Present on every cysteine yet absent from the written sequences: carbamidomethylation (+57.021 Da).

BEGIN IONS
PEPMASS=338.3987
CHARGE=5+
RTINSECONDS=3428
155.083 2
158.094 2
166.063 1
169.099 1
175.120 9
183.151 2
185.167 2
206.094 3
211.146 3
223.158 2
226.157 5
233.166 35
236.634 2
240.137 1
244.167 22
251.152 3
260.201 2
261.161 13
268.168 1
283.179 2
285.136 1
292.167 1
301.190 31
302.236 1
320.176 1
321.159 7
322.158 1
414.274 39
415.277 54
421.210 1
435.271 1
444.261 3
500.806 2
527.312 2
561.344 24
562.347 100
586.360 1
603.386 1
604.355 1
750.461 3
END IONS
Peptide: YKEPAVIHFQSKLK, probability 90%
Formula: C80H126N20O20 | Monoisotopic mass: 1686.9457 Da | Precursor mass error: +6.7 ppm | Backbone bonds with an ion: 7 of 13 | Measured neutral mass: 1686.957 Da | Stretches of unproven order: Y1-K2, P4-V6, Q10-K12, L13-K14
Fragment assignments:
mz,ion
260.201,y2
603.386,y5
750.461,y6
444.261,y7(2+)
500.806,y8(2+)
292.167,b2
421.210,b3
586.360,y5-17

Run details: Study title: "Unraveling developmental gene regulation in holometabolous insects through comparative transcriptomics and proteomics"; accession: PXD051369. Species of origin: Bombyx mori. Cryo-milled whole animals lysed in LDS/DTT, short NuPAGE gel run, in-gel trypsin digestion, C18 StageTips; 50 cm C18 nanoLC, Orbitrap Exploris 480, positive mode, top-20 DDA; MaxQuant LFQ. Digestion of the proteins employed trypsin. Data were collected with HCD fragmentation on Orbitrap Exploris 480.